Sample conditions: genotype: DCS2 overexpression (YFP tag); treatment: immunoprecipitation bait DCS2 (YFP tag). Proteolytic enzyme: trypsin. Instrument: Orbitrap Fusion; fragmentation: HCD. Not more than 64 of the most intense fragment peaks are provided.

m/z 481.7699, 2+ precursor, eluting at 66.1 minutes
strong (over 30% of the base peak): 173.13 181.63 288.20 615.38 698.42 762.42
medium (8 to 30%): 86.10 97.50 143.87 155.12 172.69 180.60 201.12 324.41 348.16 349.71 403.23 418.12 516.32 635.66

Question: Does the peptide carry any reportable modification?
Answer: Yes. Modification list: oxidation on M3.

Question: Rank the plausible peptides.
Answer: SIM[+15.9949]VIDLR, confident

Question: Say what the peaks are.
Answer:
| m/z | ion |
|---|---|
| 86.10 | Imm-L/I |
| 173.13 | a2 |
| 201.12 | b2 |
| 288.20 | y2 |
| 348.16 | b3 |
| 403.23 | y3 |
| 516.32 | y4 |
| 615.38 | y5 |
| 698.42 | y6-CH4SO |
| 762.42 | y6 |

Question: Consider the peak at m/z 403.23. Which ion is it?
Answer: The m/z 403.23 peak is y3, meaning the last 3 residues (DLR), charge 1+.